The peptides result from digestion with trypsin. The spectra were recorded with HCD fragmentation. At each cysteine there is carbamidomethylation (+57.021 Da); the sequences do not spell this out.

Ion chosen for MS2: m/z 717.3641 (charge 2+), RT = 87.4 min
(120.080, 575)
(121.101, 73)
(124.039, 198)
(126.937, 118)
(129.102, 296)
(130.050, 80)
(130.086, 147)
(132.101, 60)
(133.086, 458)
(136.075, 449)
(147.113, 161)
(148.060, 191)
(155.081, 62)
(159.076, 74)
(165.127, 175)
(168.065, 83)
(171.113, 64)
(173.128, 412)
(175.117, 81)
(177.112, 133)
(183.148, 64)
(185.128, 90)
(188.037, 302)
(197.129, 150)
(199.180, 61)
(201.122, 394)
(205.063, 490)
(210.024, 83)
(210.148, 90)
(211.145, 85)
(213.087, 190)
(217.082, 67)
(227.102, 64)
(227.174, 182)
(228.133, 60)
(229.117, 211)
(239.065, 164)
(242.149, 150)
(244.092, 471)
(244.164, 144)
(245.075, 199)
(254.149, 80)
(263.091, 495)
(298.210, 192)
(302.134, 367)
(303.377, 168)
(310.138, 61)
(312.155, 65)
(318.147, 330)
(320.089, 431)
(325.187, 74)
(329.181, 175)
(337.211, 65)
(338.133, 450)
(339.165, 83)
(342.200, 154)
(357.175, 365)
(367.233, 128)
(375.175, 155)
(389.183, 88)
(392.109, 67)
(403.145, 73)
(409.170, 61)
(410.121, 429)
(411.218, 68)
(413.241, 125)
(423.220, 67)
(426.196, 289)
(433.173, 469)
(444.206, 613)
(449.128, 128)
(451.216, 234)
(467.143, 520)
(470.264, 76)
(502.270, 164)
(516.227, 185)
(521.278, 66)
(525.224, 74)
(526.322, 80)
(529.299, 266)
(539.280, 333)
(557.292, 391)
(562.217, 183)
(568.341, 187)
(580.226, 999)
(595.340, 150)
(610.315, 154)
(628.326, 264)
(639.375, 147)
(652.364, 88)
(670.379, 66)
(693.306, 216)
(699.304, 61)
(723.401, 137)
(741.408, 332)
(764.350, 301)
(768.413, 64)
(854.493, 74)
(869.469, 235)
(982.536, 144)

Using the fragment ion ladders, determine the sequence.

The precursor appears at m/z 717.3641 with charge 2+; its neutral mass is 1432.714 Da.

y series, reading in from the C-terminus, initial value water plus a proton (19.018):
y1 148.060: +129.042 = E
y2 263.091: +115.031 = D
y3 410.121: +147.030 = M(+15.99)
y4 467.143: +57.022 = G
y5 580.226: +113.083 = L/I
y6 693.306: +113.080 = L/I
y7 764.350: +71.044 = A
From: last y ion; to: whole peptide (MH+); difference: 669.37 = an unassigned stretch

b series (read from the N-terminus; start 1.007, a proton):
b2 201.122: +200.115 = possibly L/I + S, or T + V (order not shown)
b3 329.181: +128.059 = Q
b4 444.206: +115.025 = D
b5 557.292: +113.086 = L/I
b6 670.379: +113.087 = L/I
b7 741.408: +71.029 = A
b8 854.493: +113.085 = L/I

These singly charged ions give only part of the sequence: <200.115>QDLLALLGM[+15.9949]DE. Mass does not tell L from I, so L stands for either.

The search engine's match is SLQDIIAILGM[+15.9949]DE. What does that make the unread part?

SL accounts for the 200.115 gap (calc. 200.116).
Calculated mass 1432.712 Da; observed 1432.714 Da.

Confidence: 99%
What each peak is: 130.050 is y1-H2O, 148.060 is y1, 173.128 is a2, 201.122 is b2, 245.075 is y2-H2O, 263.091 is y2, 298.210 is int(IIA), 312.155 is b3-NH3, 318.147 is int(LGM[+15.9949]), 320.089 is int(GM[+15.9949]D), 329.181 is b3, 342.200 is int(DII), 357.175 is int(LQD), 392.109 is y3-H2O, 403.145 is y4-CH4SO, 410.121 is y3, 413.241 is int(DIIA), 426.196 is b4-H2O, 433.173 is int(LGM[+15.9949]D), 444.206 is b4, 449.128 is y4-H2O, 467.143 is y4, 516.227 is y5-CH4SO, 529.299 is a5, 539.280 is b5-H2O, 557.292 is b5, 562.217 is y5-H2O, 580.226 is y5, 652.364 is b6-H2O, 670.379 is b6, 693.306 is y6, 723.401 is b7-H2O, 741.408 is b7, 764.350 is y7, 854.493 is b8